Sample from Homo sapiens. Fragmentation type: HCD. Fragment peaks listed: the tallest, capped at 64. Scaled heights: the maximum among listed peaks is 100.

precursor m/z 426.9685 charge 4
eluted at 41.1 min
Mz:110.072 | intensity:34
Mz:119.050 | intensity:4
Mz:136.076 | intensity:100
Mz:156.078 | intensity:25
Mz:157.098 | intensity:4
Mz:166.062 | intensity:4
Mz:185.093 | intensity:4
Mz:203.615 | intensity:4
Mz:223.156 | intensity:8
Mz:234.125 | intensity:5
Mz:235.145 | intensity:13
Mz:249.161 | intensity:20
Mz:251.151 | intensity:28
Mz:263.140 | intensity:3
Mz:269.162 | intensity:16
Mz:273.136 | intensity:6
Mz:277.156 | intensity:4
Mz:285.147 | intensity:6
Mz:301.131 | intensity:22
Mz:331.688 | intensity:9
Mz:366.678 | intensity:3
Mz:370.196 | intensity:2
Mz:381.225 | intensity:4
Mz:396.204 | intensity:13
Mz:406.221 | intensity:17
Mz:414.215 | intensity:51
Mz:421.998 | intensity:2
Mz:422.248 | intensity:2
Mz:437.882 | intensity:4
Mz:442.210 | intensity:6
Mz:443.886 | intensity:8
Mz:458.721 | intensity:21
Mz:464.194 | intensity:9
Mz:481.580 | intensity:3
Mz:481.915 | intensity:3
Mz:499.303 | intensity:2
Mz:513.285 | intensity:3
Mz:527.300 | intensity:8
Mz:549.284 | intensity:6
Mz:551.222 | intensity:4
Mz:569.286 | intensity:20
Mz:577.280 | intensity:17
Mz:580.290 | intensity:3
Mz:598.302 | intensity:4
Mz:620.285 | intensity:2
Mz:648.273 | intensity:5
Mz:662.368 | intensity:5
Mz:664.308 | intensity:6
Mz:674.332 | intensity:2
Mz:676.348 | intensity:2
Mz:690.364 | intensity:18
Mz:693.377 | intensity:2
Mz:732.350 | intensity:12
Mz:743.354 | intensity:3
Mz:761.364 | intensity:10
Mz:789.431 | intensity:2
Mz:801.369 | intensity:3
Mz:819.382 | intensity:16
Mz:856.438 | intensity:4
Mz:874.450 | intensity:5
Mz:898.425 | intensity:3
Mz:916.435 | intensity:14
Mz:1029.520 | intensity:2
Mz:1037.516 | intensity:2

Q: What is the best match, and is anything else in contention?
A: {"VYLHYLPSYYHLH": "99%"}

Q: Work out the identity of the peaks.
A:
110.072 → imm H
136.076 → y3+++
156.078 → y1
157.098 → internal PS-CO
185.093 → internal PS
203.615 → y3++
235.145 → a2
249.161 → internal YL-CO
251.151 → y2-H2O
263.140 → b2
269.162 → y2
273.136 → internal HY-CO
277.156 → internal YL
285.147 → y4++
301.131 → internal HY
366.678 → y5++
406.221 → y3
414.215 → internal YLH
443.886 → y10+++
458.721 → y7++
464.194 → internal YYH
481.580 → y11+++
481.915 → y11+++ iso1
513.285 → b4
527.300 → internal LHYL
569.286 → y4
577.280 → internal YLHY
676.348 → b5
732.350 → y5
761.364 → internal PSYYHL
789.431 → b6
801.369 → y6-H2O
819.382 → y6
898.425 → y7-H2O
916.435 → y7
1029.520 → y8